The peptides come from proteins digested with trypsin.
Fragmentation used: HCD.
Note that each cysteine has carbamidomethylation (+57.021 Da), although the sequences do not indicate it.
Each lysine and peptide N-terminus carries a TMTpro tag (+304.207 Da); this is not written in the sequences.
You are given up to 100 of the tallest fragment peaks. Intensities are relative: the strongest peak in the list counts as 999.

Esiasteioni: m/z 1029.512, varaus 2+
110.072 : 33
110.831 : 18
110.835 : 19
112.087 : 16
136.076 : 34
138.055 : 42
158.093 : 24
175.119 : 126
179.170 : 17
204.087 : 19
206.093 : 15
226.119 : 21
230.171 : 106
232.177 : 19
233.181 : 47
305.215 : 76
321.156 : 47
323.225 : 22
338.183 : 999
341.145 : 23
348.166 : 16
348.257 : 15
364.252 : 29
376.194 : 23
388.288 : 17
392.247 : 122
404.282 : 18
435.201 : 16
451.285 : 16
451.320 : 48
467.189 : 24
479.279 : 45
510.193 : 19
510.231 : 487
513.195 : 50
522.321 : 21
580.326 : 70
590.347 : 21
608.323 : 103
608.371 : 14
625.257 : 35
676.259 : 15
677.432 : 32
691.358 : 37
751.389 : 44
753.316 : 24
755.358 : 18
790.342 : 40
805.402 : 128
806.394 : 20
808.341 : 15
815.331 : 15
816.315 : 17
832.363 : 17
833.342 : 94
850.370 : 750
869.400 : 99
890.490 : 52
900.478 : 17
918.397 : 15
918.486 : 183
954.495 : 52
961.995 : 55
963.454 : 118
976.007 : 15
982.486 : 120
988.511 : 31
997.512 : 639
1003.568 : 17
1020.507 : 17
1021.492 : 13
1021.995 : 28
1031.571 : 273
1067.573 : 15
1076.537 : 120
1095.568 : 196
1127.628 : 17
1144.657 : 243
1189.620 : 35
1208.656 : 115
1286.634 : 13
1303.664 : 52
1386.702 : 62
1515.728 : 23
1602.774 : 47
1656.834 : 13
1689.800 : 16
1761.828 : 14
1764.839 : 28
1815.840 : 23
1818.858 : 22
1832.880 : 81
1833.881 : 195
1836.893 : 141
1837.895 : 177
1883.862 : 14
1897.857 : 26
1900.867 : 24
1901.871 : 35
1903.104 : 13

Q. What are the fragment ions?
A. 175.119 is y1 | 338.183 is y2 | 510.231 is y4 | 625.257 is y5 | 753.316 is y6 | 850.370 is y7 | 963.454 is y8 | 1076.537 is y9 | 1189.620 is y10 | 1303.664 is y11 | 392.247 is b1 | 479.279 is b2 | 608.323 is b3 | 755.358 is b4 | 869.400 is b5 | 982.486 is b6 | 1095.568 is b7 | 1208.656 is b8 | 158.093 is y1-NH3 | 321.156 is y2-NH3 | 435.201 is y3-H2O | 832.363 is y7-H2O | 833.342 is y7-NH3 | 1286.634 is y11-NH3 | 1386.702 is y12-CH4SO | 1602.774 is y14-CH4SO | 691.358 is b4-CH4SO | 805.402 is b5-CH4SO | 918.486 is b6-CH4SO | 1031.571 is b7-CH4SO | 1144.657 is b8-CH4SO | 1656.834 is b13-CH4SO | 364.252 is a1 | 451.285 is a2 | 580.326 is a3 | 954.495 is a6 | 1067.573 is a7 | 997.512 is p-CH4SO++ | 1020.507 is p-H2O++ | 226.119 is int PQ | 341.145 is int PQD | 513.195 is int PQDGD | 676.259 is int PQDGDY | 112.087 is imm R-NH3 | 136.076 is imm Y | 305.215 is whole tag

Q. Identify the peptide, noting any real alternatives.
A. SSEM(ox)NILIPQDGDYR
Confidence in the match: very high
Other contenders: none

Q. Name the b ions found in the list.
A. b1, b2, b3, b4, b5, b6, b7 and b8.

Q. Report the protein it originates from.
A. Adenylyl cyclase-associated protein 2 (CAP2, P40123, Homo sapiens), residues 437 to 451.

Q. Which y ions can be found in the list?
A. y1, y2, y4, y5, y6, y7, y8, y9, y10 and y11.

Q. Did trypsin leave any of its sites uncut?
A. Missed sites: 0.